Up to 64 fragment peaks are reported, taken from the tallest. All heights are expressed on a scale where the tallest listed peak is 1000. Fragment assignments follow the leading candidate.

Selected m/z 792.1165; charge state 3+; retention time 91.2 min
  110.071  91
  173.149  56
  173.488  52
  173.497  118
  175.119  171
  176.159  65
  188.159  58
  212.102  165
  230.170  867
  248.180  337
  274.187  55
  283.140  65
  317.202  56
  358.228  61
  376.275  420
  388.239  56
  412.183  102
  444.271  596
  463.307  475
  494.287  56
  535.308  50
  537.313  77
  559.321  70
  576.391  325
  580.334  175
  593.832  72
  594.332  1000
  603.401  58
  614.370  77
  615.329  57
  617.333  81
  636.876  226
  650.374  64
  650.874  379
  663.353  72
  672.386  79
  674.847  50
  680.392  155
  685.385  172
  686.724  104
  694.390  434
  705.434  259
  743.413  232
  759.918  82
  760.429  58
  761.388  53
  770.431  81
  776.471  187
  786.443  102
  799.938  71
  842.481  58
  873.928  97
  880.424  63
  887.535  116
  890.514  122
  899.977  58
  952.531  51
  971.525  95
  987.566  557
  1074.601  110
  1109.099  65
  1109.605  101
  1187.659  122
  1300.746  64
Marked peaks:
376.275 y_1 +K(+229.16)
463.307 y_2 +S
576.391 y_3 +I
705.434 y_4 +E
776.471 y_5 +A
890.514 y_6 +N
987.566 y_7 +P
494.287 y_7++
1074.601 y_8 +S
358.228 b_1 +(+229.16)-Q
887.535 b_4 +K(+229.16)GD
444.271 b_4++
537.313 b_5++ +W
1187.659 b_6 +N
594.332 b_6++
1300.746 b_7 +L
650.874 b_7++
694.390 b_8++ +S
799.938 b_10++ +PN
899.977 b_12++ +AE
685.385 b_8-H2O++
786.443 parent-NH3+++
212.102 internal PN
283.140 internal PNA
412.183 internal PNAE
230.170 tag ion
Candidate sequences:
#1 (+229.16)-QK(+229.16)GDWNLSPNAEISK(+229.16) [near certain, 99%]
Mods: a TMT 6/10/11-plex tag on the N-terminus, a TMT 6/10/11-plex tag on K2 and a TMT 6/10/11-plex tag on K15; Formula: C97[13C]12H175N24[15N]3O31; Error: +0.7 ppm; Share of listed intensity explained: 66%; Bonds covered: 12 of 14; Neutral mass: 2373.328 Da

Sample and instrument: The sample was sourced from Sus scrofa domesticus. Experimental condition: strain: Large White; material: myocardial tissue. The protease here was trypsin. Measured on Orbitrap Fusion (HCD).